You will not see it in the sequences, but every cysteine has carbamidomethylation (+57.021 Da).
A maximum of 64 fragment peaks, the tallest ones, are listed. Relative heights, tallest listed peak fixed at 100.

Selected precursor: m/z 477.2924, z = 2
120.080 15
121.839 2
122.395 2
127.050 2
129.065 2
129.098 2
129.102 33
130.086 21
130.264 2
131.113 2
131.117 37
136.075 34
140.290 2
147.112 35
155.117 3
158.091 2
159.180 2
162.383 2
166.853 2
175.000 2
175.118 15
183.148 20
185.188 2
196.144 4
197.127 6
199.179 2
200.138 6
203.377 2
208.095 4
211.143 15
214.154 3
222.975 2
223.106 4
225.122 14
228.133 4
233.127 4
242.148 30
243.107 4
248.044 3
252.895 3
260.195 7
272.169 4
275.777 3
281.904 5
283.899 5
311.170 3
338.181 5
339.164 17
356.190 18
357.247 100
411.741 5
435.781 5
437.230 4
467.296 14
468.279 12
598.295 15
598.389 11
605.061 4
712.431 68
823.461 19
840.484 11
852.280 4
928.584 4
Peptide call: LQNLQPIK (0.99)
Elemental formula: C43H76N12O12; Calculated monoisotopic mass: 952.5706 Da; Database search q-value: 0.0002; Species: Saccharomyces cerevisiae; Measured neutral mass: 952.570 Da
Fragment annotation: 129.102 y1-H2O | 130.086 y1-NH3 | 147.112 y1 | 183.148 int PI-CO | 200.138 int NL-CO | 211.143 int PI | 214.154 a2 | 225.122 b2-NH3 | 228.133 int NL | 242.148 b2 | 243.107 int QN | 260.195 y2 | 338.181 b3-H2O | 339.164 b3-NH3 | 356.190 b3 | 357.247 y3 | 467.296 y4-H2O | 598.389 y5 | 712.431 y6 | 823.461 y7-NH3 | 840.484 y7

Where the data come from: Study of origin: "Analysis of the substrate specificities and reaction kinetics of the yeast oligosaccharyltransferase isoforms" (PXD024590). Species of origin: Saccharomyces cerevisiae. Immunopurified OST complexes (Ost4-1D4 tag) digested by FASP with trypsin; for site occupancy, peptides deglycosylated with EndoH; C18 ZipTip desalting; nanoLC C18 on Q Exactive, HCD data-dependent MS/MS (400–2000 m/z for occupancy, 800–2000 m/z for glycoprofiling). Digested with trypsin. Acquisition: HCD on Q Exactive.